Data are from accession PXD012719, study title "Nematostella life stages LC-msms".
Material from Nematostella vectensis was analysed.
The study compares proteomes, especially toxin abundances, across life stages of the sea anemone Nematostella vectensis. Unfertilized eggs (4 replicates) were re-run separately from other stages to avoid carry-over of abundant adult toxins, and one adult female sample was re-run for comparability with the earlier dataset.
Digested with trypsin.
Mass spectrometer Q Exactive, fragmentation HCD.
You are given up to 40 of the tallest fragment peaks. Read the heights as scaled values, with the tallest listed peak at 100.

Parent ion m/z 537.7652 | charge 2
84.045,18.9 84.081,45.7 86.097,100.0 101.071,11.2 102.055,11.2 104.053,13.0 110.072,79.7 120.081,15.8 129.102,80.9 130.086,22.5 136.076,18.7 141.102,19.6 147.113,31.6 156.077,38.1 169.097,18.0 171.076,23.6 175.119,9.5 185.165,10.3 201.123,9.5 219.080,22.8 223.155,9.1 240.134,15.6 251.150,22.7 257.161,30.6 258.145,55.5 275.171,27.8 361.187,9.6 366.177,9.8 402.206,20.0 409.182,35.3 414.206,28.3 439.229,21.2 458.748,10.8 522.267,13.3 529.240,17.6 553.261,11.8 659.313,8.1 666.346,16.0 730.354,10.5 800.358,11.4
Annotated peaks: 147.11: y1 +K; 275.17: y2 +Q; 553.26: y4 +YD; 666.35: y5 +L; 402.21: y6 2+ +H; 458.75: y7 2+ +L; 409.18: b3 +[Carbamyl]-DLH; 522.27: b4 +L; 800.36: b6 +YD; 129.10: y1-H2O; 130.09: y1-NH3; 257.16: y2-H2O; 258.15: y2-NH3; 223.16: LH-CO internal; 251.15: LH internal; 529.24: HLYD internal; 84.05: Q-NH3 immonium; 84.08: K-NH3 immonium; 86.10: L/I immonium; 101.07: Q immonium; 110.07: H immonium; 136.08: Y immonium
Sequence: [Carbamyl]-DLHLYDQK
How sure: fair